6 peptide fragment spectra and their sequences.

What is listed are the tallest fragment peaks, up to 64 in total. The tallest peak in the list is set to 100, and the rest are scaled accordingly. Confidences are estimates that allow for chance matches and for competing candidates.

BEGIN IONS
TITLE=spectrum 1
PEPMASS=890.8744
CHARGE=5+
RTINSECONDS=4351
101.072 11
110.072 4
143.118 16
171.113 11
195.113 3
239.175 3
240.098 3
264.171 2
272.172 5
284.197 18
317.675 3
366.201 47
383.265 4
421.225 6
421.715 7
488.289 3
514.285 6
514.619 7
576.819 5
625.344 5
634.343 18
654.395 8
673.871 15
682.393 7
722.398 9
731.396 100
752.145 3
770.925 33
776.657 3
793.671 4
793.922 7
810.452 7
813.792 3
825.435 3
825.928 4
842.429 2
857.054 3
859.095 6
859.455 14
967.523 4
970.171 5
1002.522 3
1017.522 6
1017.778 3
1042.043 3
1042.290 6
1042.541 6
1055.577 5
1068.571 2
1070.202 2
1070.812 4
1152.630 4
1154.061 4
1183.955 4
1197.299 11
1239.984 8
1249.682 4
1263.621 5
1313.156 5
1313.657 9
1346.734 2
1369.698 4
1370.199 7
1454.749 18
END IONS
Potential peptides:
  YHRGLLVDRPSETKTEEQGIPRPLHPPPPPPVQPPQHPR | good
Intensity explained: 66%
Annotation: 272.17 y2; 634.34 y5; 317.68 y5(2+); 731.40 y6; 366.20 y6(2+); 859.46 y7; 1055.58 y9; 1152.63 y10; 576.82 y10(2+); 1249.68 y11; 625.34 y11(2+); 1346.73 y12; 673.87 y12(2+); 722.40 y13(2+); 770.93 y14(2+); 514.29 y14(3+); 813.79 y22(3+); 842.43 y7-17; 421.72 y7-17(2+); 143.12 GL-28 internal; 171.11 GL internal; 195.11 PP internal; 284.20 GLL internal; 383.27 GLLV internal; 488.29 PPPPV internal; 101.07 immonium Q; 110.07 immonium H; 514.62 y14(3+) M+1

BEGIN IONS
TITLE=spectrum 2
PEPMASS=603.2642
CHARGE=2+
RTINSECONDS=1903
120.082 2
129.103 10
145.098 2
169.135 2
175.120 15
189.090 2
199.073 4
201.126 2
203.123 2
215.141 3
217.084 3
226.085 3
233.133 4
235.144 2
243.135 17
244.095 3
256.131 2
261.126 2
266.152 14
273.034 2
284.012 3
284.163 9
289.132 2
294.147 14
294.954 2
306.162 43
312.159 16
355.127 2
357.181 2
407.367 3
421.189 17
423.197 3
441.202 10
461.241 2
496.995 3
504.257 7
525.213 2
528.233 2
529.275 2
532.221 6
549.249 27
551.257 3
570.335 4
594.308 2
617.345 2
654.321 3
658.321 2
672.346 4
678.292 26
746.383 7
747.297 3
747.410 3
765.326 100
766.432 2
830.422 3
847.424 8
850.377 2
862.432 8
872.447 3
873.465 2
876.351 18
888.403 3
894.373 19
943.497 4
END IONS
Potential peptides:
  (-17.03)-QSLESEQDMR | firm
Intensity explained: 71%
Annotation: 175.12 y1; 306.16 y2; 421.19 y3; 549.25 y4; 678.29 y5; 765.33 y6; 894.37 y7; 199.07 b2; 312.16 b3; 441.20 b4; 528.23 b5; 289.13 y2-17; 532.22 y4-17; 876.35 y7-18; 294.15 b3-18; 284.16 a3; 189.09 ES-28 internal; 201.13 SL internal; 215.14 LE-28 internal; 217.08 ES internal; 243.14 LE internal; 244.10 QD internal

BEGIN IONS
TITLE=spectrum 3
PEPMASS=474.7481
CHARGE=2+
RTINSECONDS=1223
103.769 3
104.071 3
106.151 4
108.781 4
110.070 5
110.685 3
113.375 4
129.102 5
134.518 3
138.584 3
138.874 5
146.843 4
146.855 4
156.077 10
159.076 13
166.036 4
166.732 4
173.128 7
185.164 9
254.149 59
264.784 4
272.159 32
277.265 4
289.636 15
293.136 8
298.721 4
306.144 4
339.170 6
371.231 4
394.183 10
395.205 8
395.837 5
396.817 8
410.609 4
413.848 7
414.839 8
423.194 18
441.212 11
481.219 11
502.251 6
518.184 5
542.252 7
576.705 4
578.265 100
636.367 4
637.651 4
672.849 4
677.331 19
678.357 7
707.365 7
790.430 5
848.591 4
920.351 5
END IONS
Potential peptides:
  ASIVPSTHH | firm
Intensity explained: 59%
Annotation: 156.08 y1; 293.14 y2; 394.18 y3; 481.22 y4; 578.27 y5; 289.64 y5(2+); 677.33 y6; 339.17 y6(2+); 790.43 y7; 159.08 b2; 272.16 b3; 371.23 b4; 254.15 b3-18; 110.07 immonium H

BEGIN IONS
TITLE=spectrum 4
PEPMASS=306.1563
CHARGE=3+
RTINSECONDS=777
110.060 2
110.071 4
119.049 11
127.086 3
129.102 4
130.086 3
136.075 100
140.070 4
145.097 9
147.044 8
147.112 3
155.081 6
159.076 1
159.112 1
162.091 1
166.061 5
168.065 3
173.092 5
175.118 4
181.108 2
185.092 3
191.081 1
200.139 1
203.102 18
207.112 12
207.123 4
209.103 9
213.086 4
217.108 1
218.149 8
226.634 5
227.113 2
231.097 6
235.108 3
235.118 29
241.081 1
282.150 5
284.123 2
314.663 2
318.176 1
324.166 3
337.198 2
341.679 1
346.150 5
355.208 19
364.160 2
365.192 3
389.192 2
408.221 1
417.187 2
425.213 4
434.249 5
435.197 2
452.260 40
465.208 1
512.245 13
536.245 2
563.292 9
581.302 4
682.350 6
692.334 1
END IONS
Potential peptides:
  YATEPHAK | firm
Intensity explained: 79%
Annotation: 147.11 y1; 218.15 y2; 355.21 y3; 452.26 y4; 226.63 y4(2+); 581.30 y5; 682.35 y6; 341.68 y6(2+); 235.11 b2; 129.10 y1-18; 130.09 y1-17; 200.14 y2-18; 337.20 y3-18; 434.25 y4-18; 563.29 y5-18; 282.15 y5-18(2+); 207.11 a2; 145.10 AT-28 internal; 155.08 AT-18 internal; 173.09 AT internal; 181.11 HA-28 internal; 203.10 TE-28 internal; 207.12 PH-28 internal; 209.10 HA internal; 213.09 TE-18 internal; 231.10 TE internal; 235.12 PH internal; 346.15 EPH-18 internal; 364.16 EPH internal; 435.20 EPHA internal; 465.21 TEPH internal; 110.07 immonium H; 136.08 immonium Y

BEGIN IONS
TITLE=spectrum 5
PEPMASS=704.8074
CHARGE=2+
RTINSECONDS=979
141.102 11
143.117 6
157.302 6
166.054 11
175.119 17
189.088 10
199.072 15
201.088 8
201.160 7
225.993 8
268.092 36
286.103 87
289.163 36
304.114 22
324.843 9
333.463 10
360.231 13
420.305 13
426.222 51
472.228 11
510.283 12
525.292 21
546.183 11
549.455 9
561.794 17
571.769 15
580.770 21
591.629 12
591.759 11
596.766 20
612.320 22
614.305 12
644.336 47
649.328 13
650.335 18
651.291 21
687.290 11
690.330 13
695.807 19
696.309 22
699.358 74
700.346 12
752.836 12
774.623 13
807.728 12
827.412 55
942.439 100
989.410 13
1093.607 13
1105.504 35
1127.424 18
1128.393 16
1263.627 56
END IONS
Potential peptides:
  (+42.01)-SSSYDQSSVHNR | firm
Intensity explained: 52%
Annotation: 175.12 y1; 289.16 y2; 426.22 y3; 525.29 y4; 612.32 y5; 699.36 y6; 827.41 y7; 942.44 y8; 1105.50 y9; 596.77 y10(2+); 304.11 b3; 199.07 b2-18; 286.10 b3-18; 189.09 a2; 695.81 prec-18(2+); 696.31 prec-18(2+) M+1

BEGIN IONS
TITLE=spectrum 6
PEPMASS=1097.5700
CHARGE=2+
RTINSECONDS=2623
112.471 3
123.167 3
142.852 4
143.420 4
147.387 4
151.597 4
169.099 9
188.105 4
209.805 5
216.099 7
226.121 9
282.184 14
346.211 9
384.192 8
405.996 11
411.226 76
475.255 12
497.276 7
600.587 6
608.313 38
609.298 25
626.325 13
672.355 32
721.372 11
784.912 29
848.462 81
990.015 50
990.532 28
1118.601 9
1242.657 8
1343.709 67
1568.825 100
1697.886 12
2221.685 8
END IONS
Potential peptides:
  NTPALEPQPQGNVPYLEAQK | good
Intensity explained: 86%
Annotation: 346.21 y3; 475.26 y4; 848.46 y7; 1118.60 y10; 1343.71 y12; 672.36 y12(2+); 1568.83 y14; 784.91 y14(2+); 1697.89 y15; 990.02 y18(2+); 216.10 b2; 384.19 b4; 497.28 b5; 626.33 b6; 608.31 b6-18; 609.30 b6-17; 188.11 a2; 169.10 PA internal; 226.12 PQ internal; 282.18 PAL internal; 411.23 PALE internal

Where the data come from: organism=Homo sapiens. Fragment ions were generated by HCD.